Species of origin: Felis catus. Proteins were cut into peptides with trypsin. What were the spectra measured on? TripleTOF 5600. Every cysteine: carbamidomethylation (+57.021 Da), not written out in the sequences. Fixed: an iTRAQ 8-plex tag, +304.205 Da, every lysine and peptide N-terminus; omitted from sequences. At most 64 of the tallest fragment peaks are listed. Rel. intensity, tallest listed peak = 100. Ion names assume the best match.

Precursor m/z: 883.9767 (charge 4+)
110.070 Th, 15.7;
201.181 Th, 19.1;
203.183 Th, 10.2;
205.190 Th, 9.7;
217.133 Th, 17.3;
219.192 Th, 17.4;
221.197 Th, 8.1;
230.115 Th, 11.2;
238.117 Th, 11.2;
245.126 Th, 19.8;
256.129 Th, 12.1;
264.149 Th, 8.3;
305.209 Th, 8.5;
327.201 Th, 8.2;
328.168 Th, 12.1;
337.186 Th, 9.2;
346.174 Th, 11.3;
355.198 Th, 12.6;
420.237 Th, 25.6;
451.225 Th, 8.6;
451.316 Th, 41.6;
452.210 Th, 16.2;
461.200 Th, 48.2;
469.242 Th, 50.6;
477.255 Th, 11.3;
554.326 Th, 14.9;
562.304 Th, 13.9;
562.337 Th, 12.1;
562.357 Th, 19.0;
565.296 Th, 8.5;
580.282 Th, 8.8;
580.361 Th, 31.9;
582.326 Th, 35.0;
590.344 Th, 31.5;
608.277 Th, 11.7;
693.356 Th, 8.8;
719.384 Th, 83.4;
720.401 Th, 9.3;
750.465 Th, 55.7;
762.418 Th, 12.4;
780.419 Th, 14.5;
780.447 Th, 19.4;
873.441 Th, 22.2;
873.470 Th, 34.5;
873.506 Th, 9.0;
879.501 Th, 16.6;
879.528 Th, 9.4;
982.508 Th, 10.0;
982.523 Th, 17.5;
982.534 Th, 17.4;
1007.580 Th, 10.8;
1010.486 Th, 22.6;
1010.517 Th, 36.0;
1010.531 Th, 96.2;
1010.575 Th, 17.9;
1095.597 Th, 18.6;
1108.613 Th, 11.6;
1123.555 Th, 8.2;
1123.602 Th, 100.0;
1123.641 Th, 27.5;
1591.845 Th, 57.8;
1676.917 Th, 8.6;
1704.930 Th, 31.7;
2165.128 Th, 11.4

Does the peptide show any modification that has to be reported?
None.

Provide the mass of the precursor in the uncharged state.
Multiplying (m/z − 1.00728) by 4 gives a neutral mass of 3531.878 Da.

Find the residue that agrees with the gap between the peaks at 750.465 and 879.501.
The distance between the peaks is 129.036, which fits the residue mass of glutamate (E), 129.043.

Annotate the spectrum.
451.32 [y1 +K], 580.36 [y2 +E], 750.47 [y4 +GL], 879.50 [y5 +E], 1007.58 [y6 +Q], 1108.61 [y7 +T], 420.24 [b1 +D], 477.26 [b2 +G], 590.34 [b3 +I], 719.38 [b4 +E], 873.47 [b6 +PG], 1010.52 [b7 +H], 1123.60 [b8 +I], 562.30 [b8(2+)], 1591.85 [b13], 1704.93 [b14 +I], 2165.13 [b18], 562.36 [a3], 982.52 [a7], 1676.92 [a14], 217.13 [int PF-28], 230.12 [int TQ], 238.12 [int PGT-18], 245.13 [int PF], 256.13 [int PGT], 327.20 [int VNI], 346.17 [int PFT], 355.20 [int PGTV], 461.20 [int PFTD], 469.24 [int PGTVN], 582.33 [int PGTVNI], 110.07 [immonium H]

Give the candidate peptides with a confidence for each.
DGIEPGHIPGTVNIPFTDFLTQEGLEK
Match confidence: almost certain, 99%

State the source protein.
Sulfurtransferase (A0ABI7XSB2), residues 504 to 530 (other genes whose proteins hold it: 3).

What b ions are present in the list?
b1, b2, b3, b4, b6, b7, b8, b13, b14 and b18.

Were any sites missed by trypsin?
No.

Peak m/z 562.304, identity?
The signal at m/z 562.304 corresponds to b8(2+), namely the first 8 residues (DGIEPGHI), charge 2+.